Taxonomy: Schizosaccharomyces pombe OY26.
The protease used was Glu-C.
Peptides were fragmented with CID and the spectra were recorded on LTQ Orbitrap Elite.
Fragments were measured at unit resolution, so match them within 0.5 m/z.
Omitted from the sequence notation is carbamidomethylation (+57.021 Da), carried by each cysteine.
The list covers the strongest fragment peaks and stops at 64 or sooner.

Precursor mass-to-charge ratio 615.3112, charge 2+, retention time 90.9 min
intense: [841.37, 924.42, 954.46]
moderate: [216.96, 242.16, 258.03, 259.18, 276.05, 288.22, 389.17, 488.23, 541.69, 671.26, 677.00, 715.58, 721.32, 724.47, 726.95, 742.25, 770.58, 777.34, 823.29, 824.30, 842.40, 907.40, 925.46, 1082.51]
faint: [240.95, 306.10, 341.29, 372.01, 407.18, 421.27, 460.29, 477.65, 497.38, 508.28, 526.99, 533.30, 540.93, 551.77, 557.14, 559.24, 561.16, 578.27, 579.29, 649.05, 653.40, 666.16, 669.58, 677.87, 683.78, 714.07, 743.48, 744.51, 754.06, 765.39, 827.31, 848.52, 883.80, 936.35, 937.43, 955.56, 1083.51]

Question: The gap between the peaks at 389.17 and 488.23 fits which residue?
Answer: The gap amounts to 99.06; the matching residue is valine (V) at residue mass 99.07.

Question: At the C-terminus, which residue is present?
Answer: E, glutamate.

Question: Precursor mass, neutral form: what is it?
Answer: Neutral mass: 1228.608 Da; formula: (m/z − 1.00728) × 2.

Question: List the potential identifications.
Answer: FSAPGPNAVLQE, firm, 99%

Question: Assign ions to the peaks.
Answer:
m/z 216.96: b2-H2O
m/z 258.03: y2-H2O
m/z 276.05: y2
m/z 288.22: b3-H2O
m/z 306.10: b3
m/z 389.17: y3
m/z 460.29: b5
m/z 488.23: y4
m/z 557.14: b6
m/z 559.24: y5
m/z 653.40: b7-H2O
m/z 671.26: b7
m/z 742.25: b8
m/z 823.29: b9-H2O
m/z 827.31: y8
m/z 841.37: b9
m/z 842.40: b9+i
m/z 907.40: y9-NH3
m/z 924.42: y9
m/z 925.46: y9+i
m/z 936.35: b10-H2O
m/z 954.46: b10
m/z 955.56: b10+i
m/z 1082.51: y11 or b11

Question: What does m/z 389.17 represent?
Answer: m/z: 389.17 | Ion: y3 | Description: the last 3 residues (LQE), charge 1+